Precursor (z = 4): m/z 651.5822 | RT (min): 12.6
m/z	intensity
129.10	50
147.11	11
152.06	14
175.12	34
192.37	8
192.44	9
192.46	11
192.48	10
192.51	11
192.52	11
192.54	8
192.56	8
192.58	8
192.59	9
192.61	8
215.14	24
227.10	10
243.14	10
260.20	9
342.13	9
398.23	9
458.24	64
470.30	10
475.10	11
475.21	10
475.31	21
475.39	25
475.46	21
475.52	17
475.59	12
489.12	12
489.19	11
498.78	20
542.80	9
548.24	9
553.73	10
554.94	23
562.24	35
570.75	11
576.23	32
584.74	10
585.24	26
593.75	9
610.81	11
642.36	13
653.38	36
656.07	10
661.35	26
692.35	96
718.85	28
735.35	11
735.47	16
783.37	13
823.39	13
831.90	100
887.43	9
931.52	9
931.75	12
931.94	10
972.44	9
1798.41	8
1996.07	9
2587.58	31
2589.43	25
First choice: LEKVNQTQPEDTSGQQKPHPGER (prob. 90%)
Theoretical neutral mass: 2602.2736 Da | Matched intensity: 40% | Bonds covered: 10 of 22 | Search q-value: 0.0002 | Organism: Homo sapiens | Precursor neutral mass: 2602.300 Da
Explained peaks: y1 (175.12), a2 (215.14), b2 (243.14), int. PED (342.13), b7-H2O^2 (398.23), y4 (458.24), b4 (470.30), y15^3 (554.94), y11^2 (610.81), y12^2 (661.35), y6 (692.35), y13^2 (718.85), y14^2 (783.37), y15-NH3^2 (823.39), y15^2 (831.90)

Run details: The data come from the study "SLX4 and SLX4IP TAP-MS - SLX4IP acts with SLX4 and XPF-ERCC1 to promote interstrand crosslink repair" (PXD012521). Sample organism: Homo sapiens. Sample details: strain: HEK293T; material: cells; genotype: stable expression of C-terminal SFB-tagged SLX4IP; treatment: mitomycin C; dose: 100 ng/ml; time: 24 h; extract: tandem affinity purification (streptavidin and S-protein beads). The proteins had been digested by trypsin. Spectra were recorded on Q Exactive using HCD fragmentation.